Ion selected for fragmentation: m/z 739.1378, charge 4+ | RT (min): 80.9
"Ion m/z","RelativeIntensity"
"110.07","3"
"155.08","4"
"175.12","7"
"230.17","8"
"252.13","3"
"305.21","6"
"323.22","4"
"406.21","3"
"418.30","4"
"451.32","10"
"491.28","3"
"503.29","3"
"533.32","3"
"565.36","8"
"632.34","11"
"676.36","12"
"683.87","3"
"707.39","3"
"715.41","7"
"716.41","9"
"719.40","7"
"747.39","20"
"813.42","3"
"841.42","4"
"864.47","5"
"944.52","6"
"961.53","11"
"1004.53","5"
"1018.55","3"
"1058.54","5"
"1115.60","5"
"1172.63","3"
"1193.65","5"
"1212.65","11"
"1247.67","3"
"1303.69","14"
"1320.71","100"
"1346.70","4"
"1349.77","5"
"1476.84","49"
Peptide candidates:
#1 (tmtpro)-GEQGAPGPSGFQGLPGPPGPP(ox)GEGGK(tmtpro) [low]
Precursor neutral mass: 2952.522 Da
Annotation:
* 252.13 = internal-PGP
* 305.21 = tag ion
* 406.21 = internal-PGPPG
* 451.32 = y1
* 491.28 = b2
* 565.36 = y3
* 676.36 = b4
* 683.87 = y12++
* 719.40 = a5
* 747.39 = b5
* 864.47 = y6
* 961.53 = y7
* 1018.55 = y8
* 1115.60 = y9
* 1212.65 = y10

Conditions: The specimen is from Mus musculus. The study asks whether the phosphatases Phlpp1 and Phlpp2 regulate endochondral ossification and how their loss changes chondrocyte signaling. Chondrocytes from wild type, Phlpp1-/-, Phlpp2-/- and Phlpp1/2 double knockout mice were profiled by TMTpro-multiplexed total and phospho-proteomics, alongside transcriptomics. Conditions of this sample: material: chondrocytes; extract: total protein (unenriched); fraction: 12. Protein cleavage by trypsin. The instrument in this experiment was Orbitrap Fusion Lumos.